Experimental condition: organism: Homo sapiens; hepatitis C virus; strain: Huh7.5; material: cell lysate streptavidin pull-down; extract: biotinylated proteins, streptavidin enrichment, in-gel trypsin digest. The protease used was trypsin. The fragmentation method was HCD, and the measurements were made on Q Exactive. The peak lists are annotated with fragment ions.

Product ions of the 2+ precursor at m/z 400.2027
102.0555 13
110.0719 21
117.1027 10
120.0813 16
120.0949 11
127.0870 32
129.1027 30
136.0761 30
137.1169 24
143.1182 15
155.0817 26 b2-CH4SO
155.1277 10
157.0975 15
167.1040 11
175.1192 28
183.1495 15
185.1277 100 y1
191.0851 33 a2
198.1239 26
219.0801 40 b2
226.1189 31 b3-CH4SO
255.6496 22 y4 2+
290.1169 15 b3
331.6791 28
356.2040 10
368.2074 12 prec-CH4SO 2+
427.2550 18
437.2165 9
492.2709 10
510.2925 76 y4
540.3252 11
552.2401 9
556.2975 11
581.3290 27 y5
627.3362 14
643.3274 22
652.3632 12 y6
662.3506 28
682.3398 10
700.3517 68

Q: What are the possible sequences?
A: M[Oxidation]AAPIDR[Label:13C(6)15N(4)]
Confidence in the match: 90%

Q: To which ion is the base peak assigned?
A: For m/z 185.1277, the assignment is y1: the last residue (R), charge 1+.